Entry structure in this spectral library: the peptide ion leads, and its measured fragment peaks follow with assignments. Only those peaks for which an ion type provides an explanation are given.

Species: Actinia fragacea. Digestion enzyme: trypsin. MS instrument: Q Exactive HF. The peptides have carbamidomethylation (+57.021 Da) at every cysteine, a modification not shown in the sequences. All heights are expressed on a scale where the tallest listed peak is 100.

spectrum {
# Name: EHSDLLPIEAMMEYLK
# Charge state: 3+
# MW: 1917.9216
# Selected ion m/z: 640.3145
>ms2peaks
102.055;8.8 a1,
104.053;9.6 immonium M,
110.071;5.0 immonium H,
129.102;5.7 y1-18,
130.086;5.3 y1-17,
136.075;4.4 immonium Y,
147.112;14.0 y1,
183.148;39.0 int(LP-28),
201.086;2.8 int(EA),
203.084;2.7 int(AM),
211.143;16.4 int(LP),
243.133;3.3 int(IE),
249.097;5.8 b2-18,
260.196;8.8 y2,
261.089;10.2 int(ME),
267.107;13.7 b2,
293.112;2.9 int(EY),
316.149;2.8 int(SDL),
332.126;3.1 int(EAM),
340.123;3.3 int(HSD),
340.185;20.4 int(PIE),
354.139;3.1 b3,
392.129;5.8 int(MME),
396.696;11.5 b7(2+),
411.221;5.3 int(PIEA),
423.258;14.3 y3,
424.151;11.1 int(MEY),
451.155;16.0 b4-18,
463.165;5.7 int(EAMM),
469.165;16.4 b4,
534.290;4.4 y4-18,
537.235;3.5 int(MEYL),
552.299;12.4 y4,
554.253;11.2 a5,
564.238;14.8 b5-18,
582.248;53.4 b5,
612.800;5.0 y10(2+),
667.337;13.4 a6,
677.322;16.1 b6-18,
683.339;24.0 y5,
695.331;100.0 b6,
792.383;5.2 b7,
814.378;17.4 y6,
885.416;26.9 y7,
905.465;6.8 b8,
996.447;7.1 y8-18,
1014.457;39.0 y8,
1105.544;3.3 b10,
1127.540;10.0 y9,
1224.592;8.3 y10
}
Confidence in the match: 99%

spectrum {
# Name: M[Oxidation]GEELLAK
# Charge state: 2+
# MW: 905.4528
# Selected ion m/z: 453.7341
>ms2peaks
102.055;32.7 immonium E,
129.102;76.6 y1-18,
130.086;46.3 y1-17,
141.065;10.0 b2-64,
147.112;76.3 y1,
200.139;17.3 y2-18,
201.122;10.0 y2-17,
205.063;12.0 b2,
218.149;55.1 y2,
270.107;12.8 b3-64,
316.113;9.4 int(GEE),
331.232;36.8 y3,
399.149;7.9 b4-64,
421.732;100.0 parent-64(2+),
444.316;18.6 y4,
445.219;13.0 parent-17(2+),
512.234;32.3 b5-64,
555.347;11.0 y5-18,
573.358;23.7 y5,
625.315;23.5 b6-64,
696.356;8.4 b7-64,
702.397;12.4 y6,
759.422;27.2 y7
}
Confidence in the match: 99%